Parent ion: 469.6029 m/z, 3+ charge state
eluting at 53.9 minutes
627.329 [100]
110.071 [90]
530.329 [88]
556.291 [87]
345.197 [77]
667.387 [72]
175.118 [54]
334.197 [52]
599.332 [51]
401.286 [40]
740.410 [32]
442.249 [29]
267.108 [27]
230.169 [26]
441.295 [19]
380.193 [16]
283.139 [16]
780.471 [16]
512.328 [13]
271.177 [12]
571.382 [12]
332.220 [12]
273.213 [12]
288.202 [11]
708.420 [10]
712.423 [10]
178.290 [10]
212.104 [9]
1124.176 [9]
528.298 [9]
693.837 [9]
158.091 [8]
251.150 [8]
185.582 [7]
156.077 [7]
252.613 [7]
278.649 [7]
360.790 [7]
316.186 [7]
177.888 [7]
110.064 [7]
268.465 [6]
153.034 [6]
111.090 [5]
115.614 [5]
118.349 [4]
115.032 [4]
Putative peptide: [TMT6plex]-DPNALHEILR
Conf.: 0.99
Formula: C59[13C]4H104N17[15N]O18
Error: -0.8 ppm
Explained intensity: 82%
Backbone bonds with an ion: 9 of 9
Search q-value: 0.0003
Organism: Mus musculus
Matched peaks: {"175.118": "y1", "288.202": "y2", "401.286": "y3", "530.329": "y4", "667.387": "y5", "334.197": "y5++", "780.471": "y6", "345.197": "b1", "442.249": "b2", "556.291": "b3", "627.329": "b4", "740.410": "b5", "158.091": "y1-NH3", "271.177": "y2-NH3", "528.298": "a3", "599.332": "a4", "212.104": "internal-PN", "251.150": "internal-LH", "267.108": "internal-HE", "283.139": "internal-PNA", "380.193": "internal-LHE", "110.071": "H immonium", "230.169": "intact tag"}

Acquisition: The study's record names Homo sapiens and Mus musculus. Sample conditions: method: TMT isobaric labelling, high pH reversed-phase fractionation, nanoLC-MS/MS DDA; fraction: fraction 11. Digest: trypsin. The experiment used HCD for fragmentation.